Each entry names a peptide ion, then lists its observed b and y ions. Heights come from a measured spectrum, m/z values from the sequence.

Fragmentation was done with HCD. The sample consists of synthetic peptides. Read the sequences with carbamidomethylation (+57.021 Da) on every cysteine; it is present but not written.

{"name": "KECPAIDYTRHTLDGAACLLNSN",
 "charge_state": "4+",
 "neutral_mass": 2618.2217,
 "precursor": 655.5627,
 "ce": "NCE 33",
 "peak_list": [[133.061,100,"y1"],[220.093,26,"y2"],[258.145,6,"b2"],[334.136,9,"y3"],[418.175,8,"b3"],[567.607,7,"b14+++"],[586.614,20,"b15+++"],[610.293,40,"b16+++"],[633.972,24,"b17+++"],[687.316,16,"b18+++"],[793.393,16,"b13++"],[814.376,7,"b7"],[850.907,19,"b14++"],[879.417,12,"b15++"],[914.936,32,"b16++"],[950.455,48,"b17++"],[1030.470,27,"b18++"],[1087.012,10,"b19++"]]}

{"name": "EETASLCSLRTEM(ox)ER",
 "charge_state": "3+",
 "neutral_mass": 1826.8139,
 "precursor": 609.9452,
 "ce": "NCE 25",
 "peak_list": [[175.119,2,"y1"],[259.092,8,"b2"],[475.740,2,"y7++"],[519.256,13,"y8++"],[599.271,44,"y9++"],[655.813,43,"y10++"],[699.329,100,"y11++"],[734.848,36,"y12++"],[785.372,88,"y13++"],[849.893,5,"y14++"]]}

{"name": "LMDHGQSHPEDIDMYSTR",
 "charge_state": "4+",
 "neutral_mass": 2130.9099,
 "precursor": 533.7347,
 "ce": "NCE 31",
 "peak_list": [[175.119,8,"y1"],[182.103,1,"y3++"],[245.132,2,"b2"],[263.635,5,"y4++"],[276.167,7,"y2"],[329.155,2,"y5++"],[360.159,1,"b3"],[363.199,70,"y3"],[416.509,1,"b11+++"],[453.698,2,"b8++"],[454.203,1,"b12+++"],[492.546,1,"b13+++"],[497.218,3,"b4"],[526.262,54,"y4"],[554.239,1,"b5"],[566.746,5,"b10++"],[613.772,1,"y10++"],[624.259,37,"b11++"],[657.302,13,"y5"],[680.801,12,"b12++"],[738.315,100,"b13++"],[769.330,2,"b7"],[772.329,3,"y6"],[789.846,2,"y13++"],[803.835,7,"b14++"],[906.389,13,"b8"],[979.406,4,"b17++"],[1475.622,1,"b13"]]}

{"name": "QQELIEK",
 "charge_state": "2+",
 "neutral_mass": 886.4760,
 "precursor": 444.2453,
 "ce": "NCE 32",
 "peak_list": [[147.113,100,"y1"],[257.124,5,"b2"],[276.155,100,"y2"],[386.167,4,"b3"],[389.239,75,"y3"],[499.251,4,"b4"],[502.324,44,"y4"],[631.366,58,"y5"],[741.378,7,"b6"],[759.425,8,"y6"]]}

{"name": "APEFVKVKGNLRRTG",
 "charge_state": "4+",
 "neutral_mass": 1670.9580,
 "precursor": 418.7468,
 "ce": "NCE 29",
 "peak_list": [[169.097,5,"b2"],[298.140,1,"b3"],[333.188,1,"y3"],[334.205,7,"y9+++"],[376.904,6,"y10+++"],[386.224,1,"b7++"],[387.222,12,"y7++"],[409.926,8,"y11+++"],[451.270,31,"y8++"],[458.949,43,"y12+++"],[500.804,41,"y9++"],[501.963,79,"y13+++"],[534.314,100,"y14+++"],[564.852,45,"y10++"],[614.386,24,"y11++"],[687.920,29,"y12++"],[752.441,16,"y13++"]]}

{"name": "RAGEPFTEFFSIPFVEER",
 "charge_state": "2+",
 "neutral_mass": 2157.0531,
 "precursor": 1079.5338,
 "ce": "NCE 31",
 "peak_list": [[175.119,86,"y1"],[228.146,10,"b2"],[285.167,5,"b3"],[304.162,95,"y2"],[414.210,100,"b4"],[433.204,6,"y3"],[532.273,2,"y4"],[658.331,2,"b6"],[759.378,34,"b7"],[776.394,33,"y6"],[888.421,23,"b8"],[976.510,6,"y8"],[1035.489,7,"b9"],[1123.578,7,"y9"],[1182.558,6,"b10"],[1269.590,7,"b11"],[1270.647,18,"y10"],[1382.674,26,"b12"],[1500.737,3,"y12"],[1744.858,11,"y14"],[1854.906,3,"b16"]]}

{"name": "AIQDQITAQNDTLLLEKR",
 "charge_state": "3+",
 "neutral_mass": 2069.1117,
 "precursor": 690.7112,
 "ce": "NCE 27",
 "peak_list": [[175.119,8,"y1"],[185.128,34,"b2"],[273.174,1,"y4++"],[303.214,16,"y2"],[313.187,19,"b3"],[329.716,2,"y5++"],[386.258,1,"y6++"],[428.214,9,"b4"],[432.257,13,"y3"],[436.782,4,"y7++"],[494.295,1,"y8++"],[545.341,14,"y4"],[551.317,6,"y9++"],[556.273,9,"b5"],[615.346,16,"y10++"],[650.865,34,"y11++"],[658.425,14,"y5"],[669.357,6,"b6"],[701.388,100,"y12++"],[757.930,46,"y13++"],[770.404,2,"b7"],[771.509,7,"y6"],[821.960,19,"y14++"],[841.441,1,"b8"],[872.556,10,"y7"],[879.473,57,"y15++"],[943.503,46,"y16++"],[948.507,1,"b17++"],[987.583,5,"y8"],[1000.045,1,"y17++"],[1101.626,11,"y9"],[1229.685,7,"y10"],[1300.722,6,"y11"],[1401.770,9,"y12"],[1514.854,1,"y13"],[1642.912,1,"y14"]]}